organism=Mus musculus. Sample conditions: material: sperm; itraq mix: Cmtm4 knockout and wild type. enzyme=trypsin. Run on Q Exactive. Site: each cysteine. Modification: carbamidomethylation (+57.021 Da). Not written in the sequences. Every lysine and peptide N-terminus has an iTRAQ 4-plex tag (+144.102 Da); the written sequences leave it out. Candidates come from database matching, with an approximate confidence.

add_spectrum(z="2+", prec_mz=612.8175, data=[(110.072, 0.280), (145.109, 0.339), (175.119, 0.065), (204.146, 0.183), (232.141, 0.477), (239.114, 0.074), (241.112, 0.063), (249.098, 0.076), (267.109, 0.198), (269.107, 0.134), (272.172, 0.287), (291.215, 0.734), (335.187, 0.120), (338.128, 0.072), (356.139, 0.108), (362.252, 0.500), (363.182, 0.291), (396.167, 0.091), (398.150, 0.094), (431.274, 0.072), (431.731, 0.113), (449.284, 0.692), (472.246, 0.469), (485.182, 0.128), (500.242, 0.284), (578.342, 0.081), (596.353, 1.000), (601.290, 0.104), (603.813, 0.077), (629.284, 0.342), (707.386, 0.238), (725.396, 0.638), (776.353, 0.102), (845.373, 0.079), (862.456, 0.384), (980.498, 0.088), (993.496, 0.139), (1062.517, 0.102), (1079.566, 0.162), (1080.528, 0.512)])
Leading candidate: SMHEFSAK
Confidence: 99%
Formula: C48[13C]6H85N13[15N]2O15S
Mass error: -0.6 ppm
Intensity explained: 84%
Backbone bonds with an ion: 7 of 7
Measured neutral mass: 1223.620 Da
Residues whose order the peaks leave open: none
What each peak is: 110.072 imm. H, 145.109 intact tag, 204.146 a1, 232.141 b1, 239.114 int. HE-28, 241.112 int. MH-28, 249.098 int. HE-18, 267.109 int. HE, 269.107 int. MH, 291.215 y1, 335.187 a2, 362.252 y2, 363.182 b2, 398.150 int. MHE, 431.274 y3-18, 431.731 y6^2+, 449.284 y3, 472.246 a3, 500.242 b3, 578.342 y4-18, 596.353 y4, 601.290 a4, 603.813 parent-18^2+, 629.284 b4, 707.386 y5-18, 725.396 y5, 776.353 b5, 845.373 b6-18, 862.456 y6, 993.496 y7